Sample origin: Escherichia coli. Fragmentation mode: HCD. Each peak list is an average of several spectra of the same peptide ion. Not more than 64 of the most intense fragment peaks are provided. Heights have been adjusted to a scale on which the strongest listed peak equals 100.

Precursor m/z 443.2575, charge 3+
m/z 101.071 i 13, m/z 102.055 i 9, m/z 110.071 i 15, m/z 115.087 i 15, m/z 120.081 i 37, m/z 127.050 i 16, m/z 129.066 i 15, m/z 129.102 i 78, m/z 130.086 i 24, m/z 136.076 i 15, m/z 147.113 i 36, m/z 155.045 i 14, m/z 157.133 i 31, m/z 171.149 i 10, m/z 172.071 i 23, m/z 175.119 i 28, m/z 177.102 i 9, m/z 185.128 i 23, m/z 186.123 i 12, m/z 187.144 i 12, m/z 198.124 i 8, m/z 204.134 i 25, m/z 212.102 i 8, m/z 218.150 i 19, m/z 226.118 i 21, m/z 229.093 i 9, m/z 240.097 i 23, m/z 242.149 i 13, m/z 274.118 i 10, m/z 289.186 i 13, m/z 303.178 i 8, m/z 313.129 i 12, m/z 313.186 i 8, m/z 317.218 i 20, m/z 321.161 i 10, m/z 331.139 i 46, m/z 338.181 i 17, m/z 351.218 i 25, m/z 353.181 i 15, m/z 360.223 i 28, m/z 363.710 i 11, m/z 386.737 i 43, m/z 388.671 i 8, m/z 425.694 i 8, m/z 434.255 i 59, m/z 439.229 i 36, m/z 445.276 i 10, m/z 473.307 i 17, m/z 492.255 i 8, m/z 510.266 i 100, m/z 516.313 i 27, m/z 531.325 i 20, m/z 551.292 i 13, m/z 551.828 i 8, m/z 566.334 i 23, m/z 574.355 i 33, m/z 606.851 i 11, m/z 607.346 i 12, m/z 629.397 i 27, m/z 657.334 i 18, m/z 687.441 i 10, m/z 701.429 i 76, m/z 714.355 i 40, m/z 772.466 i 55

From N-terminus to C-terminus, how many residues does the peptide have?
13 residues in total.

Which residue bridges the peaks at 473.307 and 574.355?
gap=101.048; residue=threonine (T); residue mass=101.048

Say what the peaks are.
129.102 [y1-H2O]; 147.113 [y1]; 574.355 [y6]; 360.223 [y4]; 130.086 [y1-NH3]; 226.118 [b2]; 218.150 [y2]; 473.307 [y5]; 289.186 [y3]; 101.071 [Imm-Q]; 607.346 [y12-NH3++]; 606.851 [y12-H2O++]; 687.441 [y7]; 102.055 [Imm-E]; 551.828 [y11++]; 198.124 [a2]

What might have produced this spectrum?
PQTGKEITIAAAK
Est. probability: 0.99

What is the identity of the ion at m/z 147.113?
The peak at m/z 147.113 is assigned to y1, which represents the last residue (K), charge 1+.